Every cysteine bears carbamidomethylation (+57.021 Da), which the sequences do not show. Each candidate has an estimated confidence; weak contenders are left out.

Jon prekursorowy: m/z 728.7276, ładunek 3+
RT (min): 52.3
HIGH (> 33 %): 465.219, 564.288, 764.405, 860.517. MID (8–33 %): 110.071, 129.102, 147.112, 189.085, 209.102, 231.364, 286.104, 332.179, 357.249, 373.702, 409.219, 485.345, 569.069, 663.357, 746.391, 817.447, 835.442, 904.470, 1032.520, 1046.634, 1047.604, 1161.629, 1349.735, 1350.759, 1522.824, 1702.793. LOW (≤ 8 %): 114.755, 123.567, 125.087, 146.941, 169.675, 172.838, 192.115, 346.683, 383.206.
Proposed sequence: HAGAQVVTASTDSVDFLKPIK
ID confidence: 99%
PTMs: none
Monoisotopic mass: 2183.1586 Da
Precursor error: +1.1 ppm
Matched intensity: 71%
Cleavages seen: 11 of 20
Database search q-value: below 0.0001
Neutral mass: 2183.161 Da
Marked peaks: 110.071 imm. H, 129.102 y1-H2O, 147.112 y1, 189.085 internal ST, 209.102 b2, 332.179 b7²⁺, 357.249 y3, 373.702 b8-H2O²⁺, 409.219 b9-H2O²⁺, 465.219 b5, 485.345 y4, 564.288 b6, 663.357 b7, 746.391 b8-H2O, 764.405 b8, 835.442 b9, 860.517 y7, 904.470 b10-H2O, 1046.634 y9, 1349.735 y12

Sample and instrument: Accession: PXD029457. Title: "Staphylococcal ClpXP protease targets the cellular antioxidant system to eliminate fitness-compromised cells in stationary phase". The sample was prepared from Staphylococcus aureus. The protease here was trypsin. Spectra were acquired on Orbitrap Fusion Lumos.